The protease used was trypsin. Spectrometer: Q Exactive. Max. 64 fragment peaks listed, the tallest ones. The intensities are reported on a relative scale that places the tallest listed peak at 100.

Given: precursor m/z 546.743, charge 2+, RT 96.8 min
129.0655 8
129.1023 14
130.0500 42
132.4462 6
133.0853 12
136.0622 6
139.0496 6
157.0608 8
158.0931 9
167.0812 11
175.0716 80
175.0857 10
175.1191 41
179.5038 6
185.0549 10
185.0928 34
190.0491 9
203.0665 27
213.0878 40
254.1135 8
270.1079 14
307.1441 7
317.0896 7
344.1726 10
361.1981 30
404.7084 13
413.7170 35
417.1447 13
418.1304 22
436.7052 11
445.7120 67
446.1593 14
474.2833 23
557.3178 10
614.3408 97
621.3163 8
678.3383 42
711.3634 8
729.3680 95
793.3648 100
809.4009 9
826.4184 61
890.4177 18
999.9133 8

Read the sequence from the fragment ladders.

Since the precursor at m/z 546.743 has charge 2+, its neutral mass is 1091.471 Da.

y ladder as read from the C-terminus, with water plus a proton (19.018) as the base:
y1 175.1191: +156.1013 = R
y2 361.1981: +186.0790 = W
y3 474.2833: +113.0852 = L/I
y4 621.3163: +147.0330 = M(+15.99)
y5 678.3383: +57.0220 = G
y6 793.3648: +115.0265 = D
y7 890.4177: +97.0529 = P
Whole peptide (MH+) minus the last y ion: 202.06 = a gap that could be A + M, or C + V, or D + S

Together the steps give [202.06 Da]PDGM[Oxidation]LWR, with each open stretch written as its mass. L is written for L/I.

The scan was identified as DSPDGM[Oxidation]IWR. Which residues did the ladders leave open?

The gap of 202.06 is DS, calculated 202.059.
The whole peptide comes to 1091.471 Da, against 1091.471 measured.

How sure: 0.99
What each peak is: y1-NH3 158.0931 | internal SP-H2O 167.0812 | a2 175.0716 | y1 175.1191 | b2-H2O 185.0549 | internal SP 185.0928 | b2 203.0665 | internal PD 213.0878 | internal PDG 270.1079 | y2-NH3 344.1726 | y2 361.1981 | internal PDGM[Oxidation] 417.1447 | y7-H2O++ 436.7052 | y7++ 445.7120 | y3 474.2833 | y4-CH4SO 557.3178 | y5-CH4SO 614.3408 | y4 621.3163 | y5 678.3383 | y6-CH4SO 729.3680 | y6 793.3648 | y7-CH4SO 826.4184 | y7 890.4177